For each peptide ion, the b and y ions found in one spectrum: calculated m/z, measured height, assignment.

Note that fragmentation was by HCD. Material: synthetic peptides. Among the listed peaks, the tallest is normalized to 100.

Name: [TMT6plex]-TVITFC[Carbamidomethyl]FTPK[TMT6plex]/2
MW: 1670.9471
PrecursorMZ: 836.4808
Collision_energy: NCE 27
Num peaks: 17
331.22 23 b1
376.28 8 y1
430.29 38 b2
473.33 100 y2
543.37 46 b3
574.38 16 y3
644.42 24 b4
721.44 10 y4
791.49 18 b5
881.48 18 y5
951.52 10 b6
1028.54 12 y6
1098.59 8 b7
1129.59 20 y7
1199.63 18 b8
1242.68 9 y8
1341.74 5 y9

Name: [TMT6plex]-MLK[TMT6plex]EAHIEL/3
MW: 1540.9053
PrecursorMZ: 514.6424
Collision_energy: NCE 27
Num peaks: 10
132.10 1 y1
261.14 6 y2
374.23 4 y3
480.80 18 b4^2+
511.29 1 y4
516.32 38 b5^2+
582.32 3 y5
584.85 100 b6^2+
641.39 21 b7^2+
705.91 3 b8^2+

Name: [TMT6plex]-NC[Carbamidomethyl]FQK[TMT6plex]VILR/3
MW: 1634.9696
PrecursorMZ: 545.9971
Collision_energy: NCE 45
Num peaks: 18
175.12 100 y1
288.20 13 y2
344.21 27 b1
401.29 12 y3
493.34 2 y6^2+
500.36 10 y4
504.24 48 b2
566.87 3 y7^2+
568.82 83 b5^2+
618.35 26 b6^2+
646.89 6 y8^2+
651.31 24 b3
674.89 5 b7^2+
779.37 29 b4
857.61 4 y5
985.67 4 y6
1132.74 3 y7
1235.70 2 b6

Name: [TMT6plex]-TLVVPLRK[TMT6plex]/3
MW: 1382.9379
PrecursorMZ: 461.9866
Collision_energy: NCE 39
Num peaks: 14
266.69 3 y2^2+
331.22 25 b1
371.76 16 y4^2+
376.28 44 y1
421.29 6 y5^2+
444.30 72 b2
470.83 12 y6^2+
504.84 12 b7^2+
527.37 25 y7^2+
543.37 100 b3
642.44 44 b4
742.51 16 y4
841.58 6 y5
940.65 3 y6

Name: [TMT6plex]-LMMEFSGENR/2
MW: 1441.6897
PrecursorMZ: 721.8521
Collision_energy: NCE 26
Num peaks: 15
175.12 43 y1
289.16 100 y2
343.25 71 b1
474.29 27 b2
562.26 8 y5
605.34 12 b3
709.33 37 y6
734.38 48 b4
881.45 23 b5
968.48 20 b6
969.41 24 y8
1025.50 9 b7
1100.45 53 y9
1154.54 66 b8
1268.59 18 b9

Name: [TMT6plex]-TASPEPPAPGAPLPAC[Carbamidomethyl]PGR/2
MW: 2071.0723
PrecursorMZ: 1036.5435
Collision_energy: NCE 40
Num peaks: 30
175.12 11 y1
232.14 1 y2
329.19 17 y3
331.22 48 b1
402.26 55 b2
489.22 6 y4
489.29 68 b3
546.78 2 y11^2+
560.26 2 y5
586.34 4 b4
657.31 32 y6
679.36 14 y14^2+
715.38 49 b5
770.40 3 y7
812.44 10 b6
867.45 34 y8
909.49 2 b7
938.49 8 y9
980.53 12 b8
995.51 7 y10
1092.56 52 y11
1134.60 2 b10
1163.60 14 y12
1205.64 4 b11
1260.65 27 y13
1357.70 100 y14
1486.75 4 y15
1583.80 19 y16
1670.83 6 y17
1741.87 4 y18

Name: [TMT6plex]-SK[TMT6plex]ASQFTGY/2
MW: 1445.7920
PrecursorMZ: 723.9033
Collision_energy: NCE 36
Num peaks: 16
182.08 12 y1
239.10 11 y2
317.20 5 b1
340.15 5 y3
416.77 24 b4^2+
480.80 100 b5^2+
487.22 1 y4
554.33 60 b6^2+
604.86 37 b7^2+
633.37 19 b8^2+
674.46 5 b2
745.50 6 b3
832.53 7 b4
960.59 13 b5
1107.66 4 b6
1130.60 2 y8

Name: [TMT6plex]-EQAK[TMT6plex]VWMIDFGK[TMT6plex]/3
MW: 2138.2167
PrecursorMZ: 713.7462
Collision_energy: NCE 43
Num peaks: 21
359.21 55 b1
376.28 37 y1
433.30 59 y2
458.29 92 b4^2+
487.27 49 b2
507.82 75 b5^2+
558.31 36 b3
580.37 100 y3
600.86 57 b6^2+
666.38 25 b7^2+
695.39 48 y4
722.92 4 b8^2+
780.44 19 b9^2+
808.48 26 y5
915.57 14 b4
939.52 17 y6
1014.63 8 b5
1125.60 13 y7
1200.71 3 b6
1224.66 5 y8
1331.75 2 b7

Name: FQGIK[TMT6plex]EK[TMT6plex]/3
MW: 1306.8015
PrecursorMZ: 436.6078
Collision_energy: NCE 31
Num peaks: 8
276.13 8 b2
333.16 4 b3
376.28 13 y1
431.79 21 y3^2+
488.33 10 y4^2+
505.32 7 y2
516.84 100 y5^2+
580.87 11 y6^2+

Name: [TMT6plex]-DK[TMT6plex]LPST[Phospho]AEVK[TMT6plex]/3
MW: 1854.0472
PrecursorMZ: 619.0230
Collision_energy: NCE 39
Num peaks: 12
345.20 38 b1
351.73 49 b2^2+
376.28 83 y1
408.27 100 b3^2+
456.80 31 b4^2+
475.34 45 y2
500.32 30 b5^2+
604.39 27 y3
675.42 44 y4
702.46 11 b2
755.94 16 y9^2+
815.54 16 b3

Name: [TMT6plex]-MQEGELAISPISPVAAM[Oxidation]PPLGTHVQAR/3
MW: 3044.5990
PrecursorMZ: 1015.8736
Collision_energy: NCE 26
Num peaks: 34
175.12 4 y1
246.16 4 y2
374.21 7 y3
473.28 4 y4
489.78 4 y9^2+
538.30 100 y10^2+
610.34 4 y5
611.82 15 y11^2+
618.31 2 b3
647.34 5 y12^2+
682.86 13 y13^2+
711.39 4 y6
768.41 5 y7
780.92 33 y15^2+
804.38 9 b5
824.44 16 y16^2+
917.46 11 b6
929.50 16 y18^2+
973.02 7 y19^2+
978.55 11 y9
988.50 24 b7
1029.56 2 y20^2+
1075.60 100 y10
1101.58 42 b8
1188.61 44 b9
1222.64 11 y11
1293.67 11 y12
1364.71 7 y13
1398.75 13 b11
1400.73 2 b25^2+
1485.78 15 b12
1560.83 7 y15
1647.86 2 y16
1681.90 2 b14

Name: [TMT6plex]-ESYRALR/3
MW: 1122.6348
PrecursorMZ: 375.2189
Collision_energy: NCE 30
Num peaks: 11
175.12 100 y1
258.17 5 y4^2+
288.20 27 y2
339.71 8 y5^2+
359.24 60 y3
383.22 92 y6^2+
418.73 28 b5^2+
446.24 87 b2
475.27 32 b6^2+
609.31 23 b3
765.41 4 b4

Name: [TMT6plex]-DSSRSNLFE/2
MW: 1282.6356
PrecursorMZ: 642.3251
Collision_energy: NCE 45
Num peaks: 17
148.06 38 y1
295.13 52 y2
338.18 48 b4^2+
345.20 100 b1
381.70 16 b5^2+
408.21 2 y3
432.23 56 b2
438.72 50 b6^2+
495.26 12 b7^2+
519.26 56 b3
568.80 5 b8^2+
675.36 3 b4
762.39 4 b5
765.39 7 y6
852.42 4 y7
876.44 6 b6
939.45 40 y8